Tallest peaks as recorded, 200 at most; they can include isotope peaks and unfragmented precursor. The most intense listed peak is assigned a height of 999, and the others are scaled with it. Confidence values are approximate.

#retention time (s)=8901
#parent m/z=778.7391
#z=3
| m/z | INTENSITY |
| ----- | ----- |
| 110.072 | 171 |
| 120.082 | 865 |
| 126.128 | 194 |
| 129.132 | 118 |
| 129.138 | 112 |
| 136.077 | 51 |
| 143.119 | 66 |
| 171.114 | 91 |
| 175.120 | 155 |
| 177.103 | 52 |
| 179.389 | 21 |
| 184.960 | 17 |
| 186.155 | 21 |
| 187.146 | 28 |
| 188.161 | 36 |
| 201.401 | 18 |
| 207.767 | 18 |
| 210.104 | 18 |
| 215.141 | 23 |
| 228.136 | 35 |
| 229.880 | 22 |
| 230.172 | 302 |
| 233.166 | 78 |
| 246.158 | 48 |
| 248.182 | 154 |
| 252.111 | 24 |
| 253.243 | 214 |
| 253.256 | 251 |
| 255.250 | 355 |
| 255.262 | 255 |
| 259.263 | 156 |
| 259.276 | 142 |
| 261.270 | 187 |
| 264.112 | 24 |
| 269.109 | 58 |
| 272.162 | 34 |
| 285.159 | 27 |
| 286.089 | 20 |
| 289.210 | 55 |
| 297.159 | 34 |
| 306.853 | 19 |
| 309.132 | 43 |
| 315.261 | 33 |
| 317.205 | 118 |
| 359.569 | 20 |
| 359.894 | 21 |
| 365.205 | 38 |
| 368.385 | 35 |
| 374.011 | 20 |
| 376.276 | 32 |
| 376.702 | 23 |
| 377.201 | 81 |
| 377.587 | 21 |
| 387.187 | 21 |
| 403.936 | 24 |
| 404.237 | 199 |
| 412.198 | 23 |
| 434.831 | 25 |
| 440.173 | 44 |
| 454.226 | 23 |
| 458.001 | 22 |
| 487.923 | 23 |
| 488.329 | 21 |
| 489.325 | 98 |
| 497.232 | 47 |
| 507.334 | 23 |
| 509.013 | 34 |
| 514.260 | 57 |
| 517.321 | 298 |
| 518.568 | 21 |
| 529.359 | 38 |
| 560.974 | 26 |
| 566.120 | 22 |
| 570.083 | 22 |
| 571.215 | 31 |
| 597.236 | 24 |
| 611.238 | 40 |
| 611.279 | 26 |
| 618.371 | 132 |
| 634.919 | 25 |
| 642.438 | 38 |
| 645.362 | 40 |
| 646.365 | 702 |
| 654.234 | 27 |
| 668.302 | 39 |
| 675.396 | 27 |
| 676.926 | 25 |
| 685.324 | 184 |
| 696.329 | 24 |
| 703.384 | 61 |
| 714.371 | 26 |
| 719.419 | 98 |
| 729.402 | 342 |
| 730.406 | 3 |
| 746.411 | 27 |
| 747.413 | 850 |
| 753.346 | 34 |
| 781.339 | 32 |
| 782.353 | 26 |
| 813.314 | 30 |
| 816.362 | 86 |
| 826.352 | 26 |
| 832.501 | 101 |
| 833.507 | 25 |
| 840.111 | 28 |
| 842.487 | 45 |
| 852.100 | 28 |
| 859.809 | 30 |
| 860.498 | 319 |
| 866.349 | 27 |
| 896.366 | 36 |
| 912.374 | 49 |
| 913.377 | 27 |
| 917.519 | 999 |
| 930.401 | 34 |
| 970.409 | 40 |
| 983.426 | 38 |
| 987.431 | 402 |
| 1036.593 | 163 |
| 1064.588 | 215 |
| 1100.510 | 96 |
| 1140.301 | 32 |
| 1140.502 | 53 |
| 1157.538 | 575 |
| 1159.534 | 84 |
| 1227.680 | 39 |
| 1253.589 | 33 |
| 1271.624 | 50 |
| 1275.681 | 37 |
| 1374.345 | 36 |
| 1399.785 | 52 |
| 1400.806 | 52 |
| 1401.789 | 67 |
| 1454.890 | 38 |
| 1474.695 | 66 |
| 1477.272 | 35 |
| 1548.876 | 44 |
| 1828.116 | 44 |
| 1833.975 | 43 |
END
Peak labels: imm(H) 110.072, imm(F) 120.082, reporter 126.128, reporter 129.132, reporter 129.138, internal LG-28 143.119, internal LG 171.114, y_1 175.120, internal TL-28 187.146, internal TL 215.141, internal GLG 228.136, cleaved tag 230.172, y_2 246.158, internal NH 252.111, internal HM 269.109, internal TLG 272.162, internal LGN 285.159, a_1 289.210, internal GNH 309.132, b_1 317.205, y_3 377.201, b_2 404.237, internal MGNH 440.173, a_3 489.325, y_4-17 497.232, y_4 514.260, b_3 517.321, y_5-17 611.279, a_4 618.371, b_4 646.365, y_6-17 668.302, y_6 685.324, a_5 719.419, b_5-18 729.402, b_5-18 M+1 730.406, b_5 747.413, y_7 816.362, a_6 832.501, a_6 M+1 833.507, b_6-18 842.487, b_6 860.498, b_7 917.519, y_8 930.401, y_9-17 970.409, y_9 987.431, a_8 1036.593, b_8 1064.588, y_10 1100.510, y_11-17 1140.502, y_11 1157.538, y_12-17 1253.589
Top candidate: (tmt)-SSLETLGFIGLGNMGNHMAR (prob. 0.99)
Theoretical neutral mass: 2333.1823 Da
Error: +5.6 ppm
Bonds covered: 18 of 19
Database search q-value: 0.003
From protein: 3-hydroxyisobutyrate dehydrogenase (MGAL_10B085375, A0A8B6EHW7)
Position in protein: 35-54
Organism: Mytilus galloprovincialis
Observed mass: 2333.195 Da
Residues whose order the peaks leave open: G15-N16

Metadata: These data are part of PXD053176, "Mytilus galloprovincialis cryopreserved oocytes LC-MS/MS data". The origin of the sample is Mytilus galloprovincialis. Sample details: material: oocytes; multiplexed conditions: seawater control, DMSO 1.5 M, ethylene glycol 1.5 M, each cryoprotectant with flash freezing or monitored slow freezing; fraction: 8. The protease here was trypsin. The mass spectrometer used for acquisition was LTQ Orbitrap Elite.